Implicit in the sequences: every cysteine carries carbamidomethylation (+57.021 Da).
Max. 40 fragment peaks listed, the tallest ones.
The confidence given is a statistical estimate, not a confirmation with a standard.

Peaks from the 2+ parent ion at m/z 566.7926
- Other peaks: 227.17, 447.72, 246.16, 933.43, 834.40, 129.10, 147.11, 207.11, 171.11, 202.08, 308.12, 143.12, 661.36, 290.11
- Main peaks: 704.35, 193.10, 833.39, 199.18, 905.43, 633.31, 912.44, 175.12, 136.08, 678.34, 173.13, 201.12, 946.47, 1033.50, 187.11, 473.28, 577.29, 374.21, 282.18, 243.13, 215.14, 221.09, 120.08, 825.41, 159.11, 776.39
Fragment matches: 159.11 (a2), 175.12 (y1), 187.11 (b2), 246.16 (y2), 282.18 (b3-H2O), 374.21 (y3), 473.28 (y4), 633.31 (y5), 704.35 (y6), 833.39 (y7), 946.47 (y8), 1033.50 (y9)
Shortlist:
1) VSLEACVQAR 0.99
Modifications: only the fixed ones | Theoretical neutral mass: 1131.5706 Da | Mass error: +0.0 ppm | Protein: Ribulose bisphosphate carboxylase large chain (rbcL, P06292) | Organism: Marchantia polymorpha | Precursor neutral mass: 1131.571 Da | Residues whose order the peaks leave open: none

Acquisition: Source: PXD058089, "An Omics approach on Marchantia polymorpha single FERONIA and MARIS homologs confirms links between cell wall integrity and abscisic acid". The sample derives from Marchantia polymorpha. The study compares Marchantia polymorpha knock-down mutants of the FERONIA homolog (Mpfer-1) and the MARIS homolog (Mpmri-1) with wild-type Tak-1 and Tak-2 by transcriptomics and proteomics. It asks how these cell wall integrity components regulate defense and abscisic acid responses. Sample details: run type: fraction series; material: thallus with rhizoids; pooled conditions: Tak-1, Tak-2, Mpfer-1, Mpmri-1; extract: strong cation exchange fractionation; fraction: SCX fraction 5. Digested with trypsin. MS2 spectra: HCD, acquired on Q Exactive Plus.